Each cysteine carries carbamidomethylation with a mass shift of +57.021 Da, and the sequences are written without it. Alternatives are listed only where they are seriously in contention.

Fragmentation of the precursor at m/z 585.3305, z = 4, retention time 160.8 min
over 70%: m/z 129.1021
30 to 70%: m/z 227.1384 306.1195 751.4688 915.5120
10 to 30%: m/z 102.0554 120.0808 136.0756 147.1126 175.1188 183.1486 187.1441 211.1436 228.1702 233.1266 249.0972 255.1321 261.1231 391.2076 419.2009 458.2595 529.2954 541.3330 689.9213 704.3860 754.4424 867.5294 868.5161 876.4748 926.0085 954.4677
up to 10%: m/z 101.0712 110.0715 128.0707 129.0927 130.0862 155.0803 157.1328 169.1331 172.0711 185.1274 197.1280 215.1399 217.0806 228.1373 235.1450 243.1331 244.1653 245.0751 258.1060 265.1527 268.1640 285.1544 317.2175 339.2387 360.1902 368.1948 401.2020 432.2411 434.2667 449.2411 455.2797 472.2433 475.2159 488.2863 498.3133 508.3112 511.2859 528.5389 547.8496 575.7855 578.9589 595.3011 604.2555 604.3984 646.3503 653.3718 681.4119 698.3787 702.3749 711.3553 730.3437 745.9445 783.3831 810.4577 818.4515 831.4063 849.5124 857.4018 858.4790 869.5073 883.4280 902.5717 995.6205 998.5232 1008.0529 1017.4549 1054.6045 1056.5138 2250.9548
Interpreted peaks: y1 (147.1126) | y3 (317.2175) | y4 (432.2411) | y5 (529.2954) | y5++ (265.1527) | y8 (867.5294) | y8++ (434.2667) | y9 (995.6205) | y9++ (498.3133) | y10++ (547.8496) | y11++ (604.3984) | y13++ (689.9213) | y14++ (754.4424) | y16++ (876.4748) | y17++ (926.0085) | y19+++ (704.3860) | y19++++ (528.5389) | b2 (228.1702) | b4 (488.2863) | b6 (702.3749) | y1-H2O (129.1021) | y1-NH3 (130.0862) | y13-NH3++ (681.4119) | y15-NH3++ (810.4577) | y18-H2O++ (998.5232) | b2-NH3 (211.1436) | int. GNL (285.1544) | int. KPL (339.2387) | int. VPY (360.1902) | int. PYVD (475.2159) | int. PYVDE (604.2555) | immonium E (102.0554) | immonium Y (136.0756)
Candidate: KVPYVDEEGNLVKPLKPN(deam)GIK (99%)
PTMs: deamidation on N18
Formula: C107H176N26O32
Intensity explained: 40%
Backbone bonds with an ion: 14 of 20
Protein: UDP-N-acetylhexosamine pyrophosphorylase-like protein 1 (UAP1L1, Q3KQV9)
Organism: Homo sapiens
Measured neutral mass: 2337.293 Da
Residues the ladder does not order: K1-V2, P3-Y4, G9-N10, P14-K16, G19-I20

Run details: The sample material stems from Homo sapiens. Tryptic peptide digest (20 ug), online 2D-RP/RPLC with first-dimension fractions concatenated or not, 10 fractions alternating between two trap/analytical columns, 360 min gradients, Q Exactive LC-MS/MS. Sample details: fraction: 08. The proteins had been digested by trypsin. Which fragmentation method? HCD.